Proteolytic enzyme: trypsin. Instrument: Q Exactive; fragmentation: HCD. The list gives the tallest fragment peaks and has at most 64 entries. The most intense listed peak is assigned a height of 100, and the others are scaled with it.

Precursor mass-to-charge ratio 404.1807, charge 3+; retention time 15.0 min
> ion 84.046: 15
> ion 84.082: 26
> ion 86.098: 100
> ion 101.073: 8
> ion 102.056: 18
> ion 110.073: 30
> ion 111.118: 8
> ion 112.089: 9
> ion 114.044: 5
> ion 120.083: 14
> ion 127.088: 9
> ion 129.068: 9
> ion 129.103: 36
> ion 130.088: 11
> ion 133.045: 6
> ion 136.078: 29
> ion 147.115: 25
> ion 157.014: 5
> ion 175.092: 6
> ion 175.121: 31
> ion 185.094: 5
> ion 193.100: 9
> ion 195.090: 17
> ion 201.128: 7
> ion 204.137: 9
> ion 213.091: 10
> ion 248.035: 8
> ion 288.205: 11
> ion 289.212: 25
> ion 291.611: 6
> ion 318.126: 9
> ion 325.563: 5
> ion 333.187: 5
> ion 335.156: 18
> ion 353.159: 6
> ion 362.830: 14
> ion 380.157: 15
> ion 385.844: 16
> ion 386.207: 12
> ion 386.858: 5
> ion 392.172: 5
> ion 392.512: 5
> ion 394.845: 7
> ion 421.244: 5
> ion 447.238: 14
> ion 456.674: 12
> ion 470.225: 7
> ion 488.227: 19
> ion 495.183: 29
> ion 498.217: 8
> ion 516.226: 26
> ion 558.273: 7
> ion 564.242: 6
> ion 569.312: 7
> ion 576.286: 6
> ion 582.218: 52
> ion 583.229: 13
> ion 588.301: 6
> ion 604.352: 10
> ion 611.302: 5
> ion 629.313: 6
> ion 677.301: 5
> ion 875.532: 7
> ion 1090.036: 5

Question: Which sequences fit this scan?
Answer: GHTGYLSC(cam)C(cam)R
Conf.: 0.99

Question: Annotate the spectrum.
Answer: y1 (175.121) | y2 (335.156) | y3 (495.183) | y4 (582.218) | y4++ (291.611) | b2 (195.090) | b4 (353.159) | b5 (516.226) | b6 (629.313) | y2-NH3 (318.126) | y5-H2O (677.301) | b5-H2O (498.217) | b6-H2O (611.302) | a5 (488.227) | immonium L/I (86.098) | immonium H (110.073) | immonium R-NH3 (112.089) | immonium C(cam) (133.045) | immonium Y (136.078)

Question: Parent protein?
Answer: Guanine nucleotide-binding protein G(I)/G(S)/G(T) subunit beta-2 (GNB2, P62879), residues 141 to 150 (shared; other genes: 2).